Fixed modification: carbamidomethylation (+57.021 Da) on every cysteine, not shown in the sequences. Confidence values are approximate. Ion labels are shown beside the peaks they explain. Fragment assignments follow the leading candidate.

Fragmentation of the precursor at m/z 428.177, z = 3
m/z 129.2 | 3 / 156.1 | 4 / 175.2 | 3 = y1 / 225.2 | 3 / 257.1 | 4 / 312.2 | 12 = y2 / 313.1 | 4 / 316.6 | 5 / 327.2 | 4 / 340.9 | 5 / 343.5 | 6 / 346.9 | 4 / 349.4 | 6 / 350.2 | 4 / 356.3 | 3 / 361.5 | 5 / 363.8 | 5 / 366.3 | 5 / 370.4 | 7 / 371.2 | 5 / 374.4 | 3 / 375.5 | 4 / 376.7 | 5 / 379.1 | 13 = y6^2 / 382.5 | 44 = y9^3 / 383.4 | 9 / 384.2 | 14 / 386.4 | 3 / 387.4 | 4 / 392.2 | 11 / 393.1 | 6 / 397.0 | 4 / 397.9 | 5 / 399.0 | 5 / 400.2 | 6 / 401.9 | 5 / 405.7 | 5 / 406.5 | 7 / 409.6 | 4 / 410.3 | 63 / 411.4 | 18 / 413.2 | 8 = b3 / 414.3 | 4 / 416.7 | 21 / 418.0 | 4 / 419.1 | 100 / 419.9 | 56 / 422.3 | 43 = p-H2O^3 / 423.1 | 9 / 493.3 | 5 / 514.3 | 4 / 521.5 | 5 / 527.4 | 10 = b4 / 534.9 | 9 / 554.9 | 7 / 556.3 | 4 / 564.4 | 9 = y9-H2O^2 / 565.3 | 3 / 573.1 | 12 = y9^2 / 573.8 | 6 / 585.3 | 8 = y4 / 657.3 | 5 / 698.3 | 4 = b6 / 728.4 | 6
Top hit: HCDNGNCIHR
Chance of being right: 0.99
Other contenders: none found
Chemical formula: C48H75N21O17S2
Theoretical neutral mass: 1281.5091 Da
Share of listed intensity explained: 24%
Backbone bonds with an ion: 6 of 9
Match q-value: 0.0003
Protein: Low-density lipoprotein receptor-related protein 2 (LRP2, P98164)
Organism: Homo sapiens
Cleavage: one end was not made by the enzyme
Stretches of unproven order: C2-D3, G5-N6, C7-I8

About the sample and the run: Species sampled: Homo sapiens. Conditions of this sample: method: Orbitrap Fusion Lumos, chymotrypsin digest, CID. Proteins were digested with chymotrypsin. Fragmentation: CID. Fragment masses are of low resolution, good to about 0.5 m/z.